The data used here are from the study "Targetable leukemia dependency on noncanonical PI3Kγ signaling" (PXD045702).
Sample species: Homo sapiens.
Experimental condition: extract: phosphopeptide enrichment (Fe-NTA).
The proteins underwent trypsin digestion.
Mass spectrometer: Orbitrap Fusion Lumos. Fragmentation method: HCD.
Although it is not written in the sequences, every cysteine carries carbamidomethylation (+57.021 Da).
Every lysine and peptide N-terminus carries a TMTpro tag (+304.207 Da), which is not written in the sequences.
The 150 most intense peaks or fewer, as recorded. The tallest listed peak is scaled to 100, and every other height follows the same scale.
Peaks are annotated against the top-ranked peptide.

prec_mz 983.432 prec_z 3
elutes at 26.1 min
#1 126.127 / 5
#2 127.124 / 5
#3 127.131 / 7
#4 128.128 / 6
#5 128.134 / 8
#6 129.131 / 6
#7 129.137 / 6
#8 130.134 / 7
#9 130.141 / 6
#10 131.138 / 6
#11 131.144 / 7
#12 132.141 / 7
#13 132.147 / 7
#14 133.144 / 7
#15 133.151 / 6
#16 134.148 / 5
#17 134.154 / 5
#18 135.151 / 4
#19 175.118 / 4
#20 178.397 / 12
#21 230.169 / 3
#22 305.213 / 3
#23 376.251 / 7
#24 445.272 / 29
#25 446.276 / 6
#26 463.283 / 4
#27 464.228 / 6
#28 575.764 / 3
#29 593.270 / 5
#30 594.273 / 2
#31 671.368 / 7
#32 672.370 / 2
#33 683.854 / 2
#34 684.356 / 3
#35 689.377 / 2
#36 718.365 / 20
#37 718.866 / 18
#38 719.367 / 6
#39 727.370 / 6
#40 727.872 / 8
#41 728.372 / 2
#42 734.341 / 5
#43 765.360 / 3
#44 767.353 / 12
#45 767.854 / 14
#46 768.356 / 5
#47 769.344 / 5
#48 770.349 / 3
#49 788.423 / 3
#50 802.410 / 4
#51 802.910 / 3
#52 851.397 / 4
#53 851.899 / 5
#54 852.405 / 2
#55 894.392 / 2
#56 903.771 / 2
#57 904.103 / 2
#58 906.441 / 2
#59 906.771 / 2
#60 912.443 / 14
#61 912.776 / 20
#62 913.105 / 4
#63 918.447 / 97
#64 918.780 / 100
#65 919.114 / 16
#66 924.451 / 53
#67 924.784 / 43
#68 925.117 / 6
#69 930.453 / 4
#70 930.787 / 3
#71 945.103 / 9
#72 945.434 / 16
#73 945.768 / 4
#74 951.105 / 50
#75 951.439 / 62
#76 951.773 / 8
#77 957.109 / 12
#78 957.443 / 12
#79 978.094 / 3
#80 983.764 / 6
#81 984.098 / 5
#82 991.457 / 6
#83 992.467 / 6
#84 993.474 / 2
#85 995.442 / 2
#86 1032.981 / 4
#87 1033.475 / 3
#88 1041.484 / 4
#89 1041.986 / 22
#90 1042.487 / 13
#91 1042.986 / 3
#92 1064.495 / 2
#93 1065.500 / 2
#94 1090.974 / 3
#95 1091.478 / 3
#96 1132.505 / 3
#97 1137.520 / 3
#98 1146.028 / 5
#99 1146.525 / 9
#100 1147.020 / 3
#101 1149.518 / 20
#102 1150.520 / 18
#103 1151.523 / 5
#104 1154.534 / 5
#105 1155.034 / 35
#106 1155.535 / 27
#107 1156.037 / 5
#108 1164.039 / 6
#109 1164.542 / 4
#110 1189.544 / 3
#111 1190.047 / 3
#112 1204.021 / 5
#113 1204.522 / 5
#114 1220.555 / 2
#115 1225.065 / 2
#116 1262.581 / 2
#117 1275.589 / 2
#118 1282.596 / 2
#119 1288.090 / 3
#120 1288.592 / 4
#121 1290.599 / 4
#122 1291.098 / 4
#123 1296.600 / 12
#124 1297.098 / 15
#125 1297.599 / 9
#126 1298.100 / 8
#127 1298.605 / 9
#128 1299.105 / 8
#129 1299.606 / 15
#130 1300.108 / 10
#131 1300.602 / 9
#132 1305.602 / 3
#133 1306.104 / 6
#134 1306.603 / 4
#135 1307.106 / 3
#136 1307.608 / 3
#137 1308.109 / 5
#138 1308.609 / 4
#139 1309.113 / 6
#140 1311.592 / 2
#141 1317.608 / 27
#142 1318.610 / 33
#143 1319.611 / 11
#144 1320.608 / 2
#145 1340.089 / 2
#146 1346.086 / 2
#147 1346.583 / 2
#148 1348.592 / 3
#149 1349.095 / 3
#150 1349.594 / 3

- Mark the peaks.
    175.118 y1 +R
  464.228 y4 +AMS
  593.270 y5 +E
  894.392 y8 +TAE
  995.442 y9 +T
  1149.518 y11 +PG
  1220.555 y12 +A
  1317.608 y13 +P
  376.251 b1 +A
  769.344 b4 +S[Phospho]PE
  1299.606 y13-H2O
  1041.484 y20-H3PO4 2+
  1154.534 y22-H3PO4 2+
  445.272 b2-H3PO4
  671.368 b4-H3PO4
  1262.581 b8-NH3
  683.854 b10-H3PO4 2+
  767.353 b11-H3PO4 2+
  851.397 b13-H3PO4 2+
  305.213 cleaved tag
  126.127 reporter ion
  127.124 reporter ion
  127.131 reporter ion
  128.128 reporter ion
  128.134 reporter ion
  129.131 reporter ion
  129.137 reporter ion
  130.134 reporter ion
  130.141 reporter ion
  131.138 reporter ion
  131.144 reporter ion
  132.141 reporter ion
  132.147 reporter ion
  133.144 reporter ion
  133.151 reporter ion
  134.148 reporter ion
  134.154 reporter ion
  135.151 reporter ion
  446.276 b2-H3PO4 isotope
  594.273 y5 isotope
  672.370 b4-H3PO4 isotope
  684.356 b10-H3PO4 2+ isotope
  767.854 b11-H3PO4 2+ isotope
  768.356 b11-H3PO4 2+ 2nd isotope
  770.349 b4 isotope
  851.899 b13-H3PO4 2+ isotope
  852.405 b13-H3PO4 2+ 2nd isotope
  1150.520 y11 isotope
  1151.523 y11 2nd isotope
  1300.602 y13-H2O isotope
  1318.610 y13 isotope
  1319.611 y13 2nd isotope
  1320.608 y13 3rd isotope

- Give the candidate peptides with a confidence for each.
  {"AS[Phospho]PEPQRENAS[Phospho]PAPGTTAEEAMSR": "confident, 99%"}